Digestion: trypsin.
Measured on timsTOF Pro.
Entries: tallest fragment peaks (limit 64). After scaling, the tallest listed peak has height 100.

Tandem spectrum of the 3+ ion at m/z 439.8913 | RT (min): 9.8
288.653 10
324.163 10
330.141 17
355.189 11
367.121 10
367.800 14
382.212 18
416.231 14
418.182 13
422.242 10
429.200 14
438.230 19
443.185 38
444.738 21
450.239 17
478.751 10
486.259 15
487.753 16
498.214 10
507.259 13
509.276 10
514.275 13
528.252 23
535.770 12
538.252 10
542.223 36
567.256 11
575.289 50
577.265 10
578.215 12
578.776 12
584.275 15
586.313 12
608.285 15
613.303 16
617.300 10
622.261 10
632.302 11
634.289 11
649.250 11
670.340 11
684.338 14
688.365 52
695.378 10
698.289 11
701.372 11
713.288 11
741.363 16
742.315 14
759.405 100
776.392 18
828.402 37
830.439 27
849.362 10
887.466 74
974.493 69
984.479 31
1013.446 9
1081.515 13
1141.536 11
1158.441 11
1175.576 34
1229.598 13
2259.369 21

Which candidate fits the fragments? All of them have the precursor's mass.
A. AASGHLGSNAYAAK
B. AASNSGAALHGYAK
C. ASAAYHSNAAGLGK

Answer: B
Number of matched b and y ions: 1 for A, 9 for B and 0 for C.

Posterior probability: 99%
Identified fragments: [(759.405, "y7"), (887.466, "y9"), (974.493, "y10"), (688.365, "y6"), (575.289, "y5"), (542.223, "b7-17"), (1175.576, "y12"), (830.439, "y8"), (438.230, "y4"), (487.753, "y10^2+"), (1229.598, "y13-17"), (535.770, "y11-18^2+"), (577.265, "b13-18^2+"), (478.751, "y10-18^2+")]